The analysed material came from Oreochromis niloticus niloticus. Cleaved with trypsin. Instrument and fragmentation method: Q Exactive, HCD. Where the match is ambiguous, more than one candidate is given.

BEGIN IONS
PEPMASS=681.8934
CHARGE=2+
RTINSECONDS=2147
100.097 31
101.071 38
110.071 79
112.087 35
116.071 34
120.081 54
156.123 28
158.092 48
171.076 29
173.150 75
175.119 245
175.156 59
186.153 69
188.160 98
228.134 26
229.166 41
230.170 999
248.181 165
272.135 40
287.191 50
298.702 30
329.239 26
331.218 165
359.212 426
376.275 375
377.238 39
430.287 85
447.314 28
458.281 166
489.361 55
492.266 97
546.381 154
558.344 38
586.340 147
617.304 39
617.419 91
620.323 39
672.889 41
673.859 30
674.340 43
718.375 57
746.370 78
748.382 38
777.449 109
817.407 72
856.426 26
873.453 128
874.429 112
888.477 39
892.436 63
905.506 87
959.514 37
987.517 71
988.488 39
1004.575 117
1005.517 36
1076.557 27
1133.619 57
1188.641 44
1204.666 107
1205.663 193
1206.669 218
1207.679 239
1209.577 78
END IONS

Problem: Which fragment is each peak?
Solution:
230.170	cleaved tag
359.212	b1+
376.275	y1+
458.281	b2+
331.218	a1+
546.381	y3+
586.340	b3+
1004.575	y7+
874.429	b6+
777.449	y5+
617.419	y4+
905.506	y6+
430.287	a2+
746.370	b4+
817.407	b5+
987.517	b7+
718.375	a4+
489.361	y2+
672.889	precursor-H2O++
888.477	y6-NH3+
101.071	immonium Q
558.344	a3+
959.514	a7+
856.426	b6-H2O+

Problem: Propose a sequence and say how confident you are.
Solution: [+229.1629]-EVQC[+57.0215]AGLK[+229.1629]
Probability: 99%

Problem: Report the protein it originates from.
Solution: Complement component C7 (c7b, I3K4P3), residues 453 to 460; number of other genes with the same peptide: 1.

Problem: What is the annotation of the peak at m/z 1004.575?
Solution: Identity of m/z 1004.575: y7+ - the last 7 residues (VQCAGLK), charge 1+.

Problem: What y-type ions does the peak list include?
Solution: y1, y2, y3, y4, y5, y6 and y7.

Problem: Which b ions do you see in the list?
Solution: b1, b2, b3, b4, b5, b6 and b7.